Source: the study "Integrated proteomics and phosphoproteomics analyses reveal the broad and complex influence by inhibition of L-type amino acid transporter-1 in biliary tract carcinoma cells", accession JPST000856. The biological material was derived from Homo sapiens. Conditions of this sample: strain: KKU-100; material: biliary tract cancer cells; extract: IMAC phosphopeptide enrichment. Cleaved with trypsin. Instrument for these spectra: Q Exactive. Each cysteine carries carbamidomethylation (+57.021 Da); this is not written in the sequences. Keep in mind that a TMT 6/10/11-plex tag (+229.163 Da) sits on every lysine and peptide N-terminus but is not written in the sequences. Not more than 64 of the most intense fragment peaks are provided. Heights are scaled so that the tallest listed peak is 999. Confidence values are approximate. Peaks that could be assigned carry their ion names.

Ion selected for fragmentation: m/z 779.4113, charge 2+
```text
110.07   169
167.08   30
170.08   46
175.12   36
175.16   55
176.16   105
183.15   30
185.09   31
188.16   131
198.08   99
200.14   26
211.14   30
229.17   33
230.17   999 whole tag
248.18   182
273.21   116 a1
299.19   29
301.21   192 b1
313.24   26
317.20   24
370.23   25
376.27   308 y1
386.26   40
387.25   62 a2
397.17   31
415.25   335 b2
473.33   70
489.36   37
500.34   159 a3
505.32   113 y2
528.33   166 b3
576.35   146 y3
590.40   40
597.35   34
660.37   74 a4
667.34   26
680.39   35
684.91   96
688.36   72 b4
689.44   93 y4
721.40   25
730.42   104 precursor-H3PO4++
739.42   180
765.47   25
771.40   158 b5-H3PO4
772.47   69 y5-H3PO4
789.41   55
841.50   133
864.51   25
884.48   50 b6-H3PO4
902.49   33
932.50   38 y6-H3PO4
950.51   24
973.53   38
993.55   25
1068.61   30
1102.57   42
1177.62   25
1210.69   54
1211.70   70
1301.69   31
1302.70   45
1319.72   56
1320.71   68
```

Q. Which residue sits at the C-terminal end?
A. K, that is, lysine.

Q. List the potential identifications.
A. {"ANLCT(+79.97)LAEK": "99%"}

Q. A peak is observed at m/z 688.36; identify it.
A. What appears at m/z 688.36 is b4, namely the first 4 residues (ANLC), charge 1+.

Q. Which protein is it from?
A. Tumor necrosis factor receptor superfamily member 6 (FAS, P25445), residues 301 to 309.

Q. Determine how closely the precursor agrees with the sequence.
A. Since the calculated m/z is 779.4092, the error works out to +2.6 ppm.

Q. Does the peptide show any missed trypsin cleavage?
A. Zero missed sites.